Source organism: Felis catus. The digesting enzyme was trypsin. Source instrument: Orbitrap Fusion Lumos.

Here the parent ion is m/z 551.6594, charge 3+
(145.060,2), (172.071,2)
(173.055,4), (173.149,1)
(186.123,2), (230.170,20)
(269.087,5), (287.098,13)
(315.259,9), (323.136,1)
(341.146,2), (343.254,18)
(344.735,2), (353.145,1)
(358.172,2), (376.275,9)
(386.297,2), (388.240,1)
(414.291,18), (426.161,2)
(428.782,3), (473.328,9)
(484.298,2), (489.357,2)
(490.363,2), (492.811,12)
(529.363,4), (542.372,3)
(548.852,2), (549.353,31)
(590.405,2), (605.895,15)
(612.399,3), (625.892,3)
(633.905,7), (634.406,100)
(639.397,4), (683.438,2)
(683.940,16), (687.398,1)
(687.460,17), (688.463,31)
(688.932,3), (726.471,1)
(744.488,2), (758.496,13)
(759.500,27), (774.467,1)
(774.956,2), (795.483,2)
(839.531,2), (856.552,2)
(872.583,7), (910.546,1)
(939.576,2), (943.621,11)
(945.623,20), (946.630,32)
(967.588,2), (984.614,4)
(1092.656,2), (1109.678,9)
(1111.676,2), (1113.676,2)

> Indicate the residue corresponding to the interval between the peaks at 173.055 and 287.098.
Between the peaks lies a gap of 114.043, matching asparagine (N), for which the residue mass is 114.043.

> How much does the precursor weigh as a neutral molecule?
In daltons, 1651.956, from (m/z − 1.00728) × 3.

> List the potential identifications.
DGNVGLIQLNRPK[TMT6plex]
Reliability: 99%

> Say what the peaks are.
* 145.060 = a2
* 172.071 = int(GN)
* 173.055 = b2
* 230.170 = intact tag
* 269.087 = b3-18
* 287.098 = b3
* 376.275 = y1
* 426.161 = b5-17
* 428.782 = y5^2
* 473.328 = y2
* 484.298 = y6-17^2
* 492.811 = y6^2
* 549.353 = y7^2
* 605.895 = y8^2
* 612.399 = y3-17
* 625.892 = y9-17^2
* 634.406 = y9^2
* 683.940 = y10^2
* 839.531 = y5-17
* 856.552 = y5
* 967.588 = y6-17
* 984.614 = y6